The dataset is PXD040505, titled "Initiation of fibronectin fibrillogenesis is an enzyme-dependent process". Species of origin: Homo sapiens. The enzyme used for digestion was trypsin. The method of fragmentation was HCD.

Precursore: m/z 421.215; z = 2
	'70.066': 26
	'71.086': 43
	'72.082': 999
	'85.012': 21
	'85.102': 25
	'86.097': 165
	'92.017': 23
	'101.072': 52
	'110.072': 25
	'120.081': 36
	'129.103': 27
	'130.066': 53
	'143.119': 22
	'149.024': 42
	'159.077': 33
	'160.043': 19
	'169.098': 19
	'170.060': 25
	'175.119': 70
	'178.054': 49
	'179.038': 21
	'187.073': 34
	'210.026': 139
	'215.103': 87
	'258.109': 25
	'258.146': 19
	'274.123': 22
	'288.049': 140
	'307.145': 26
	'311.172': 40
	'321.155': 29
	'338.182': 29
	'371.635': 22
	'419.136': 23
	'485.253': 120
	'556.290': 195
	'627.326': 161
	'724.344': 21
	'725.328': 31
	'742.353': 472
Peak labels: 72.082: V immonium; 120.081: F immonium; 159.077: int. N[Deamidated]A-28; 175.119: y1; 187.073: int. N[Deamidated]A; 215.103: b2; 258.109: int. N[Deamidated]AA; 258.146: a3; 321.155: y2-17; 338.182: y2; 485.253: y3; 556.290: y4; 627.326: y5; 725.328: y6-17; 742.353: y6
Ranked matches: {"VN[Deamidated]AAFYR": "99%"}
Modified residues: deamidation on N2; Calculated mass: 840.4130 Da; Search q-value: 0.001; From protein: Lysyl oxidase homolog 3 (LOXL3, P58215); Species: Homo sapiens; Residues the ladder does not order: none